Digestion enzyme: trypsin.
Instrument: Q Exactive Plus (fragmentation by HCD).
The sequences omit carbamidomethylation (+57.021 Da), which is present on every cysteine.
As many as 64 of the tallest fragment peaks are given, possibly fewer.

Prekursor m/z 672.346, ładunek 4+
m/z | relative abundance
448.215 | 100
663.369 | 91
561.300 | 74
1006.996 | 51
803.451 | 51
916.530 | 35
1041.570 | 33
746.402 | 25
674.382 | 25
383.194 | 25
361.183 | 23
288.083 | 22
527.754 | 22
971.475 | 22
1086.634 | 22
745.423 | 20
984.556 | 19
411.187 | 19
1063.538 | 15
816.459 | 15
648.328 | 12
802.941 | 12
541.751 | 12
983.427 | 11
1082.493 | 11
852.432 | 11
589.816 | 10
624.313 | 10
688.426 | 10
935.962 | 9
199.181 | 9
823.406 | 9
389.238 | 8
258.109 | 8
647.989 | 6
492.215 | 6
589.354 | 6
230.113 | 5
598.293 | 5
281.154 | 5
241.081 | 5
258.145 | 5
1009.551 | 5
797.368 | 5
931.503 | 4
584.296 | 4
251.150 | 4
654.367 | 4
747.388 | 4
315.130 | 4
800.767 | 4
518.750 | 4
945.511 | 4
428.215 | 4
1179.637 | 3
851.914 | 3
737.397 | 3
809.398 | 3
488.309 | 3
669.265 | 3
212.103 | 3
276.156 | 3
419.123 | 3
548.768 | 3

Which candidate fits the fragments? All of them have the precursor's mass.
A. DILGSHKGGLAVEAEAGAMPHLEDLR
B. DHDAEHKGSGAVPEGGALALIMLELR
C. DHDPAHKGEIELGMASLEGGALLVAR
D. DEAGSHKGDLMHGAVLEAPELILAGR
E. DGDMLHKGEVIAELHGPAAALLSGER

DGDMLHKGEVIAELHGPAAALLSGER, option E. Matched b and y ions: 1 for A, 0 for B, 1 for C, 0 for D and 31 for E.

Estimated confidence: confident
What each peak is: 251.150: int. LH, 258.145: int. LSG, 281.154: y5++, 288.083: b3, 361.183: y3, 419.123: b4, 448.215: y4, 492.215: b9++, 541.751: b10++, 561.300: y5, 589.816: y12++, 598.293: b11++, 624.313: b18+++, 647.989: b19+++, 648.328: b19+++ isotope, 669.265: b6, 674.382: y6, 737.397: y15-H2O++, 745.423: y7, 746.402: y15++, 797.368: b7, 802.941: y16++, 816.459: y8, 823.406: b15++, 851.914: b16++, 935.962: b18++, 945.511: y19++, 971.475: b19++, 983.427: b9, 984.556: y10, 1006.996: b20++, 1009.551: y20++, 1041.570: y11, 1063.538: b21++, 1082.493: b10
Likely co-fragmented peptide: QEGLIDVTVLEK, charge 2, m/z 672.37; its peaks: 258.109: b2, 276.156: y2, 315.130: b3, 389.238: y3, 428.215: b4, 488.309: y4, 589.354: y5, 688.426: y6, 803.451: y7, 916.530: y8